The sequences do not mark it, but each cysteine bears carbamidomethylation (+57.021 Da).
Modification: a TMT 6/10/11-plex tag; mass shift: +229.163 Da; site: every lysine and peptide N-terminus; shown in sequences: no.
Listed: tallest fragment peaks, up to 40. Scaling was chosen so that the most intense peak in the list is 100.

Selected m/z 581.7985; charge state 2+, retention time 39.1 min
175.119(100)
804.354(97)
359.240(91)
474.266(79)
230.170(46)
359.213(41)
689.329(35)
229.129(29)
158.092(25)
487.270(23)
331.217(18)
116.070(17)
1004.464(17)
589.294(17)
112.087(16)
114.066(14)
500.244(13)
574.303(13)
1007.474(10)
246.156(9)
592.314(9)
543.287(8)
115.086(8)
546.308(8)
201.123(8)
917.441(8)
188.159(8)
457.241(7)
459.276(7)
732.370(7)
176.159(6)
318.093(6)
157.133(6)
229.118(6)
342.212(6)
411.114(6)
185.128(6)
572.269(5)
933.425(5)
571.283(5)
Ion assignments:
- 175.119: y1 +R
- 246.156: y2 +A
- 359.240: y3 +I
- 474.266: y4 +D
- 589.294: y5 +N[Deamidated]
- 359.213: b1 +E
- 487.270: b2 +Q
- 574.303: b3 +S
- 689.329: b4 +N[Deamidated]
- 804.354: b5 +D
- 917.441: b6 +I
- 158.092: y1-17
- 229.129: y2-17
- 342.212: y3-17
- 457.241: y4-17
- 571.283: y5-18
- 572.269: y5-17
- 331.217: a1
- 459.276: a2
- 546.308: a3
- 157.133: internal-IA-28
- 185.128: internal-IA
- 201.123: internal-DI-28
- 229.118: internal-DI
- 318.093: internal-SN[Deamidated]D
- 112.087: Imm-R-17
- 230.170: tag ion
Proposed peptide: EQSN[Deamidated]DIAR (0.99)
Mass error: -0.4 ppm
Backbone bonds with an ion: 7 of 7
Source protein: Chromobox protein homolog 5 (CBX5, P45973)
Location: 108-115
Organism: Homo sapiens
Stretches of unproven order: none

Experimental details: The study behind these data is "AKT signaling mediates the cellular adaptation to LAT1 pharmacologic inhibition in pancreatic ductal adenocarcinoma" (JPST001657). The sample material stems from Homo sapiens. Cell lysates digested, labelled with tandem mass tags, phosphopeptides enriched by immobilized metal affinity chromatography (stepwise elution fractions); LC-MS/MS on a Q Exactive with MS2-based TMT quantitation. Conditions of this sample: strain: MIA PaCa-2; material: cells. The protease here was trypsin. The instrument was Q Exactive.